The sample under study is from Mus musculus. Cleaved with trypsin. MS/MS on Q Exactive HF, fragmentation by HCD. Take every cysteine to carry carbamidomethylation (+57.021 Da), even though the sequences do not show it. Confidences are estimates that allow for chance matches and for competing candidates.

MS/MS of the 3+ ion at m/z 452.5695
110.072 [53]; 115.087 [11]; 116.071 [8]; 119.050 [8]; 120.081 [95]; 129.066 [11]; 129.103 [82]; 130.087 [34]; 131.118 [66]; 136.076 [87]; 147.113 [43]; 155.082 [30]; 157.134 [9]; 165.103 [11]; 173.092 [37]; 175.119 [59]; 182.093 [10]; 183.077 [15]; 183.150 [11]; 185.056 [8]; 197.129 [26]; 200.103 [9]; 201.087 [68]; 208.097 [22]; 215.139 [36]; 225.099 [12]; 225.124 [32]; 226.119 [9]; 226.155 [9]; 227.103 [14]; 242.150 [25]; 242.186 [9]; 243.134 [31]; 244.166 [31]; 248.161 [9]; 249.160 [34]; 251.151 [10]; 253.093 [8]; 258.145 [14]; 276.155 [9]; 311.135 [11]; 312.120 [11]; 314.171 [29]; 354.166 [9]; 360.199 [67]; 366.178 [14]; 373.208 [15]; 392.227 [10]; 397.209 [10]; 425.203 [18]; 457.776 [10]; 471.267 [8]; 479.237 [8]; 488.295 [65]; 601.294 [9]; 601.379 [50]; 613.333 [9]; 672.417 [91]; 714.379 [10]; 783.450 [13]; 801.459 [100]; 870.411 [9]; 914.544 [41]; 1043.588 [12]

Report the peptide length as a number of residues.
11 residues long.

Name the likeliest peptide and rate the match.
IYLDHLNNPEK [99%]

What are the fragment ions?
H immonium = 110.072, y(1)-18 = 129.103, y(1)-17 = 130.087, Y immonium = 136.076, y(1) = 147.113, a(2) = 249.160, y(2)-18 = 258.145, y(2) = 276.155, y(3) = 373.208, y(5) = 601.294, y(6) = 714.379

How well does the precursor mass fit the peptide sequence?
Calc. m/z 452.5700, error -1.1 ppm.

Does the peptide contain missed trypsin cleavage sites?
There are none.

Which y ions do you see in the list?
y1, y2, y3, y5 and y6.

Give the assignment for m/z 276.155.
Peak at m/z 276.155, assigned y(2): the last 2 residues (EK), charge 1+.